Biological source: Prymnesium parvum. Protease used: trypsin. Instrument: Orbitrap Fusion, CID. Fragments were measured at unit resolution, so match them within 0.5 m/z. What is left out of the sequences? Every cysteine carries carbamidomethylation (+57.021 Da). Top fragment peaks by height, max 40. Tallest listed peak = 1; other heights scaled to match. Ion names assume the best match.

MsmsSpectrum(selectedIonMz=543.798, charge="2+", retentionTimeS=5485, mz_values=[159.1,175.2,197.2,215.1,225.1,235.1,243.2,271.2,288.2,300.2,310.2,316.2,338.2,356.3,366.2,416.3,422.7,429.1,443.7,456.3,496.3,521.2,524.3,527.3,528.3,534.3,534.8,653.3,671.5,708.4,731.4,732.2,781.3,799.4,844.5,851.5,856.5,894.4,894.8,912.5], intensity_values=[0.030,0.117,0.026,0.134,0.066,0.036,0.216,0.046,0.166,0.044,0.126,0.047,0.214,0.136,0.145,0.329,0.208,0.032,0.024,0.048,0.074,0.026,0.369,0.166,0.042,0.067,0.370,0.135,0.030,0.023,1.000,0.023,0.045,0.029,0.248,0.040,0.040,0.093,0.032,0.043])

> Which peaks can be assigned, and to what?
Imm-W = 159.1, y1 = 175.2, a2 = 215.1, b2-H2O = 225.1, b2 = 243.2, y2-NH3 = 271.2, y2 = 288.2, b3-H2O = 338.2, b3 = 356.3, y5²⁺ = 366.2, y3 = 416.3, y6²⁺ = 422.7, b4-H2O = 524.3, y4-H2O = 527.3, precursor-H2O²⁺ = 534.8, b5-H2O = 653.3, y5 = 731.4, b6 = 799.4, y6 = 844.5, b7-H2O = 894.4, b7 = 912.5

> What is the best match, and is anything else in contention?
ELIWEQLR (confidence 0.99)

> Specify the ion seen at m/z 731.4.
m/z 731.4 is due to y5, that is, the last 5 residues (WEQLR), charge 1+.